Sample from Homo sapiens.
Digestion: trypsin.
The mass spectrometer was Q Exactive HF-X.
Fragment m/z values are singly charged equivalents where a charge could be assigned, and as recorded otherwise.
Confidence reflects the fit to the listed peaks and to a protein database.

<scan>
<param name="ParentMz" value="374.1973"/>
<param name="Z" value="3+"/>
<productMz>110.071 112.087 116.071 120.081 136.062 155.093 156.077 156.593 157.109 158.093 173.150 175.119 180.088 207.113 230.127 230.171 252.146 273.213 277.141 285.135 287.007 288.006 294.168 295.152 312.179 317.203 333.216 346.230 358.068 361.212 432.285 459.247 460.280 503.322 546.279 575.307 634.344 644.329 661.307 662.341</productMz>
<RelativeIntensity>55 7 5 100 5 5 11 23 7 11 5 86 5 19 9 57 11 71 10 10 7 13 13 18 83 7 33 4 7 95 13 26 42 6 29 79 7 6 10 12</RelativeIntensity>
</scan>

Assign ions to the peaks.
175.12 (y1) | 312.18 (y2) | 156.59 (y2²⁺) | 459.25 (y3) | 230.13 (y3²⁺) | 546.28 (y4) | 661.31 (y5) | 361.21 (b1) | 460.28 (b2) | 575.31 (b3) | 662.34 (b4) | 157.11 (y1-H2O) | 158.09 (y1-NH3) | 294.17 (y2-H2O) | 295.15 (y2-NH3) | 644.33 (b4-H2O) | 333.22 (a1) | 432.29 (a2) | 634.34 (a4) | 285.14 (int. FH) | 110.07 (H immonium) | 112.09 (R-NH3 immonium) | 120.08 (F immonium) | 230.17 (tag ion)

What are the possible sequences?
(+229.16)-MVDSFHR
Probability: 98%

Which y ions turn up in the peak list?
y1, y2, y3, y4 and y5.